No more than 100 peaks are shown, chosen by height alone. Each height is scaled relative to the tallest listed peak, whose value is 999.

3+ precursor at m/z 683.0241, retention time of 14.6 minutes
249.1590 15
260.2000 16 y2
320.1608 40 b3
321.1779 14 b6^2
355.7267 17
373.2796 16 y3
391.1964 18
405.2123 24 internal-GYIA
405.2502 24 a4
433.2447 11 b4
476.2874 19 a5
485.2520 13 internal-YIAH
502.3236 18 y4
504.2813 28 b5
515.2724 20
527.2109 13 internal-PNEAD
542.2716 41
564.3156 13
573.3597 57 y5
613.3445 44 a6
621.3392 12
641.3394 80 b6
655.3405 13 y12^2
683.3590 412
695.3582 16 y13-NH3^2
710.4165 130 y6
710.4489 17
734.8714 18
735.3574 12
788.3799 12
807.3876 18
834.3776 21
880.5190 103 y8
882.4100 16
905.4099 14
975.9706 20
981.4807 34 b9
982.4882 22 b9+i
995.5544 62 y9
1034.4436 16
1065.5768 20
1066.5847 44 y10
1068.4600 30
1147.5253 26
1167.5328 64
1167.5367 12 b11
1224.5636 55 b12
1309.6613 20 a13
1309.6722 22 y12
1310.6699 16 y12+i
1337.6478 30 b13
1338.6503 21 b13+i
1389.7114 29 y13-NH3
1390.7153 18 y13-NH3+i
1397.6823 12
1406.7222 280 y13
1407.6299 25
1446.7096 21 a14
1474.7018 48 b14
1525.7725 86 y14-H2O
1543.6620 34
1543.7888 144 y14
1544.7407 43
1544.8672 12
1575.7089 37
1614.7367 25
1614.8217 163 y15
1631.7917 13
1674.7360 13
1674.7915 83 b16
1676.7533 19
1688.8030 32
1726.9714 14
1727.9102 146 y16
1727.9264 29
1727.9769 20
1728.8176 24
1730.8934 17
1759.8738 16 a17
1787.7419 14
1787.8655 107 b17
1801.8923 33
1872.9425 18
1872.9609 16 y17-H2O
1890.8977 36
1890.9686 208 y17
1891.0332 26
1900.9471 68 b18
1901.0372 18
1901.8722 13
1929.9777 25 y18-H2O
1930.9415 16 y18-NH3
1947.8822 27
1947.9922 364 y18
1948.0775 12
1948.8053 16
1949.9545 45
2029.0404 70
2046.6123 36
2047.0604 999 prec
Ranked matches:
* VGYIAHPNEADGLHAQ(deam)LLK | secure
PTMs: deamidation on Q16
Calculated mass: 2046.0534 Da
Precursor error: -1.4 ppm
Backbone bonds with an ion: 17 of 18
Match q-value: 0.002

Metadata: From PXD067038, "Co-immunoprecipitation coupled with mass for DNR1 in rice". The sample originates from Oryza sativa. Sample details: strain: Zhonghua 11; genotype: pAct::DNR1-Flag transgenic; treatment: anti-Flag co-immunoprecipitation of DNR1-Flag; extract: anti-Flag immunoprecipitate, gel band. Proteolytic enzyme: trypsin. Spectra were acquired by CID fragmentation; the instrument was autoflex.